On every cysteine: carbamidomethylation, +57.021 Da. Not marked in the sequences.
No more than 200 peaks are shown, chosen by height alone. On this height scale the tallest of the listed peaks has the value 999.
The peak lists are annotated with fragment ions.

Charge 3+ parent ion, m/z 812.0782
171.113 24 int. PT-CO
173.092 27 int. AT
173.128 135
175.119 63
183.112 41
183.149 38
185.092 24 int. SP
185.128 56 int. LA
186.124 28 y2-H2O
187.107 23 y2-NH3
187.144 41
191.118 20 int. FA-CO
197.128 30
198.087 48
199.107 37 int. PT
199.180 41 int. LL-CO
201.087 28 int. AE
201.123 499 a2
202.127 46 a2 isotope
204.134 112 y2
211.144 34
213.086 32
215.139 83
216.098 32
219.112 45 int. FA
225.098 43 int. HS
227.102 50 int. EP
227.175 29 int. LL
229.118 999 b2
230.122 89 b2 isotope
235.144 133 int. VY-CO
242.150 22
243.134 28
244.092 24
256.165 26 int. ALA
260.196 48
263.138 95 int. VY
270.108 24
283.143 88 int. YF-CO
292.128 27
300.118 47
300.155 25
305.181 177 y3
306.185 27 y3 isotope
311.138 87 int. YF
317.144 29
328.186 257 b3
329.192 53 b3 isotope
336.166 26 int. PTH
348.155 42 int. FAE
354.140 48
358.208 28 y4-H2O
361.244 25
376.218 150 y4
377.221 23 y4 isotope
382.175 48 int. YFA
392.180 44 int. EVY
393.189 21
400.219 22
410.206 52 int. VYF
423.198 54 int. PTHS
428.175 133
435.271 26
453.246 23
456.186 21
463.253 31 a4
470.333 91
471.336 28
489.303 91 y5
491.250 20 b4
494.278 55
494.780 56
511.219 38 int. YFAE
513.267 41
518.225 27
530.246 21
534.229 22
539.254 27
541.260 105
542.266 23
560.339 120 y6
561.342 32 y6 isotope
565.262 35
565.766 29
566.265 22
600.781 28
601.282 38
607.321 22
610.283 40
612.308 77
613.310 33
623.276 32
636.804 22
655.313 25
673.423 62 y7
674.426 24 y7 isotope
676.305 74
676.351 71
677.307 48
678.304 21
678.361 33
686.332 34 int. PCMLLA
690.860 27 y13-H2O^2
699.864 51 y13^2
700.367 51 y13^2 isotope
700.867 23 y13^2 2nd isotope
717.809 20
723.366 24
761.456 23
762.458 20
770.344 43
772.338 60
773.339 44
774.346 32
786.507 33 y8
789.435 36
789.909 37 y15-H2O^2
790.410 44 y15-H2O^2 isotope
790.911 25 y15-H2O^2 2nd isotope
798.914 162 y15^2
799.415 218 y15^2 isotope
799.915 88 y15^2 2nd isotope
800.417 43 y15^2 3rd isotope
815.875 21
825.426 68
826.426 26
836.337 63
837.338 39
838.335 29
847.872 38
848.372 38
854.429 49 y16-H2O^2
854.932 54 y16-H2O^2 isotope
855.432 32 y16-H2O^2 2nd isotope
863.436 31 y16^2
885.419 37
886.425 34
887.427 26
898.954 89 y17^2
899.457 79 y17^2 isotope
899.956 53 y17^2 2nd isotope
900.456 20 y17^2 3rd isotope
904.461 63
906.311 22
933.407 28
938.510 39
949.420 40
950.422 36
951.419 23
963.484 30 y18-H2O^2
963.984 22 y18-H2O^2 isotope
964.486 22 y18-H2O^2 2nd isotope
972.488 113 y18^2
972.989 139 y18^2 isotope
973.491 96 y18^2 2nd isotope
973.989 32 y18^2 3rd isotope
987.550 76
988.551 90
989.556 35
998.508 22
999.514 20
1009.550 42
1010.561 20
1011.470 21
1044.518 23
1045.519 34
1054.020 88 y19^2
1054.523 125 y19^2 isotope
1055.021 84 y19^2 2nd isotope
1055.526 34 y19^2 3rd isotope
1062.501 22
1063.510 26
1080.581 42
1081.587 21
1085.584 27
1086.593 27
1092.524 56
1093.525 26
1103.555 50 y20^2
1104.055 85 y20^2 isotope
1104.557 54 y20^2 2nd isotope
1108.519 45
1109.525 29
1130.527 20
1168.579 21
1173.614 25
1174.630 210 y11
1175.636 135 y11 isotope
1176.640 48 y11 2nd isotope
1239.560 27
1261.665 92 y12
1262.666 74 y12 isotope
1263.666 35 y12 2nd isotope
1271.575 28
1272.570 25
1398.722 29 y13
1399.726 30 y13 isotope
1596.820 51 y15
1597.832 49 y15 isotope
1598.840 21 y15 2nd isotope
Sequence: VEVYFAEPTHSPCMLLALATGK (99%)
Modifications: only the fixed ones
Chemical formula: C110H172N26O32S2
Monoisotopic mass: 2433.2072 Da
Precursor mass error: +2.3 ppm
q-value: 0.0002
From protein: Probable D-serine dehydratase (dsdA, B5Y6G7)
Location: 286-307
Measured neutral mass: 2433.213 Da
Order not shown by the fragments: V1-E2, P8-T9, P12-M14, G21-K22
Probably co-isolated: GGAGGDEAALFAGDLFR, 2+, precursor 812.39. Ions: y1 = 175.119 | y3 = 435.271 | y5 = 607.321 | y7 = 825.426 | y8 = 938.510 | y9 = 1009.550 | y10 = 1080.581

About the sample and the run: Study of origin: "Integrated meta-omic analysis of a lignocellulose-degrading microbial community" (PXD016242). Experimental condition: organism: SEM1b microbial consortium (Ruminiclostridium thermocellum, Coprothermobacter proteolyticus, Methanothermobacter thermautotrophicus and others); material: cells from culture; medium: spruce cellulose medium; time: 18 h. Proteins were proteolysed with trypsin. The measurements used Q Exactive as the mass spectrometer and HCD for fragmentation.